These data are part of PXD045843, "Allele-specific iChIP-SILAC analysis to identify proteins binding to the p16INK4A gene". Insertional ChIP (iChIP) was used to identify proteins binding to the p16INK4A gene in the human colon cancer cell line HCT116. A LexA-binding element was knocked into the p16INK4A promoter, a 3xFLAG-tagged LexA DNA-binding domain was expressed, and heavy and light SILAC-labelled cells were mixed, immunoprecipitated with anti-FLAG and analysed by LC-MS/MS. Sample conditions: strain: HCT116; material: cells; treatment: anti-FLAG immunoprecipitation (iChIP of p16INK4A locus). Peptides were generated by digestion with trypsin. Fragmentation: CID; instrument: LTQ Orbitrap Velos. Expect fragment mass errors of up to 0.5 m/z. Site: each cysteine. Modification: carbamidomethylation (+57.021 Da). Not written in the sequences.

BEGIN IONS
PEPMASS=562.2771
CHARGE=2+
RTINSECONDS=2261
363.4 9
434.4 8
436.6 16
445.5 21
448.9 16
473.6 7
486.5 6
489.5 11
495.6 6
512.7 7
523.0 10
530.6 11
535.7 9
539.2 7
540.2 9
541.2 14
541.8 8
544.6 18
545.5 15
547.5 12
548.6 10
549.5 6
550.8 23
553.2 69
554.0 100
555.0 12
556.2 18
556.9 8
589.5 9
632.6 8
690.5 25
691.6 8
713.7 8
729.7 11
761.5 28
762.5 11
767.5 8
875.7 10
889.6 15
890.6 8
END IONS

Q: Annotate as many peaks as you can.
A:
486.5,y4
690.5,y6 +GF
761.5,y7 +A
889.6,y8 +Q
445.5,y8 2+
363.4,b3 +YAQ
434.4,b4 +A
767.5,b7 +GFE
473.6,b5-H2O
553.2,prec-H2O 2+
691.6,y6 isotope
762.5,y7 isotope
890.6,y8 isotope

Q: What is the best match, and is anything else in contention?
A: YAQAGFEGFK[Label:13C(6)] 95%

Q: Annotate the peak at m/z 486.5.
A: The identity of the m/z 486.5 peak is y4: the last 4 residues (EGFK), charge 1+.

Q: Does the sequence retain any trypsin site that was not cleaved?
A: No, none.

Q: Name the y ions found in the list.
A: y4, y6, y7 and y8.